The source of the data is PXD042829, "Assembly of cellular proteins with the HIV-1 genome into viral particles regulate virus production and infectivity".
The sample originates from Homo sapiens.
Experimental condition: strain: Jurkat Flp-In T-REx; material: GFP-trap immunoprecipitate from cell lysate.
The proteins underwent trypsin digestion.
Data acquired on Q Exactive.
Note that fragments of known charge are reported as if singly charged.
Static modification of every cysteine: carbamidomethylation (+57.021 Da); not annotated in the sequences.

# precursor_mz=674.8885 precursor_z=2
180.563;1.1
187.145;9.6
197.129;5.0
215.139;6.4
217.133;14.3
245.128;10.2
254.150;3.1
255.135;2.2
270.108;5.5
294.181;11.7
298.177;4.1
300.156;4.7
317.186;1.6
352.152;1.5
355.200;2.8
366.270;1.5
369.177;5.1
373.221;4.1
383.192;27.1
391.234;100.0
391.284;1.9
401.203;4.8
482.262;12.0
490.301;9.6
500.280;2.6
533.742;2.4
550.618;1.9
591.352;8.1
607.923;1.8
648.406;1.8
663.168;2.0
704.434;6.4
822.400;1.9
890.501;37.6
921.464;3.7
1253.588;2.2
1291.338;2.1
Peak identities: 391.234 b3 +YKV, 591.352 b5 +TV, 890.501 b8 +AEV, 373.221 b3-H2O, 300.156 int(VAE), 401.203 int(TVAE)
Proposed sequence: YKVTVAEVQRR - 40%
Neutral mass: 1347.762 Da